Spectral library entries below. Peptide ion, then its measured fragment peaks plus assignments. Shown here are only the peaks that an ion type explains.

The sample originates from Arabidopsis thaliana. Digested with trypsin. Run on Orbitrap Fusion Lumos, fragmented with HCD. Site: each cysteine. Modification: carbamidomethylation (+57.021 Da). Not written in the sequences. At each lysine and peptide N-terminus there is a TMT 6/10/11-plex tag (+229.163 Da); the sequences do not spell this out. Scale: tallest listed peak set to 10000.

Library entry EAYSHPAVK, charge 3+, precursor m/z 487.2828
110.071;8846 [immonium H] 230.171;7199 [cleaved tag] 322.221;2504 [y4(2+)]
359.213;1477 [b1] 376.277;10000 [y1] 409.207;1173 [b5(2+)]
430.251;2649 [b2] 475.345;6797 [y2] 493.252;654 [b7(2+)]
546.383;6969 [y3] 565.319;979 [a3] 593.314;4859 [b3]
643.435;6831 [y4] 652.352;1681 [a4] 662.336;2839 [b4-18]
680.346;8944 [b4] 789.410;2072 [a5] 799.394;898 [b5-18]
817.408;2009 [b5]
Confidence in the match: 99%